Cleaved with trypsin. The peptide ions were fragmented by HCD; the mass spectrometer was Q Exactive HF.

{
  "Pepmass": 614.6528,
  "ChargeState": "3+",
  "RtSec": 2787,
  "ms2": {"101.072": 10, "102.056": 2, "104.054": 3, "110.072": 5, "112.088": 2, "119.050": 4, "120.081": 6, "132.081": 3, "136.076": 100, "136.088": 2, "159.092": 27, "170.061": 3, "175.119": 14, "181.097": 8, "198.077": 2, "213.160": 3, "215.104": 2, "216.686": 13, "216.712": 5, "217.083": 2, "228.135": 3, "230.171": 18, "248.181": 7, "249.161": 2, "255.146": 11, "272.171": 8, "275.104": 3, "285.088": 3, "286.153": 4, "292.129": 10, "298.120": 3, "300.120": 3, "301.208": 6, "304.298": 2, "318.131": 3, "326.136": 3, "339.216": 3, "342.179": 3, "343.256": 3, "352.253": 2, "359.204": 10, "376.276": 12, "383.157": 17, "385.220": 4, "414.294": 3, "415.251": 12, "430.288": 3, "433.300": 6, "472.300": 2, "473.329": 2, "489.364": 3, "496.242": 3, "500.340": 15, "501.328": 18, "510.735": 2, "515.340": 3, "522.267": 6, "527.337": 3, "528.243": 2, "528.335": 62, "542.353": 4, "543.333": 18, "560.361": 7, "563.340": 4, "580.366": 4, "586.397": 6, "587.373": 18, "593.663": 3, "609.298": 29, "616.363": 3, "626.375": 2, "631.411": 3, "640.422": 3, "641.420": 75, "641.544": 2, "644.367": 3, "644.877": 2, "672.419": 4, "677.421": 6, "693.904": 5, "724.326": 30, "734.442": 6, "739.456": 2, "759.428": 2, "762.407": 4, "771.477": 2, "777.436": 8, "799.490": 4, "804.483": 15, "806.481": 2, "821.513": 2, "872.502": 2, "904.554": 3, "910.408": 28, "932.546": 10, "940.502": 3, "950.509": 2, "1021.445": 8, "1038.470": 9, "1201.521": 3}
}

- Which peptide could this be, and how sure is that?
  (tmt)-AGGLIYQWDSYSPR 99%

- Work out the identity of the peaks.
  101.072,Imm-Q
112.088,Imm-R-NH3
136.076,Imm-Y
159.092,Imm-W
175.119,y1
228.135,int(GGL)
230.171,whole tag
255.146,y2-NH3
272.171,y2
292.129,int(YQ)
301.208,b1
342.179,y3-NH3
359.204,y3
415.251,b3
500.340,a4
510.735,y8-H2O++
522.267,y4
528.335,b4
609.298,y5
641.420,b5
724.326,y6
804.483,b6
910.408,y7
932.546,b7
1021.445,y8-NH3
1038.470,y8
1201.521,y9

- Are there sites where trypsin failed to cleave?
  No missed sites.

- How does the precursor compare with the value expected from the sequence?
  Calculation gives m/z 614.6510, hence an error of +3.0 ppm.

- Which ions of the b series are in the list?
  b1, b3, b4, b5, b6 and b7.

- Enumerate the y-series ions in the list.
  y1, y2, y3, y4, y5, y6, y7, y8 and y9.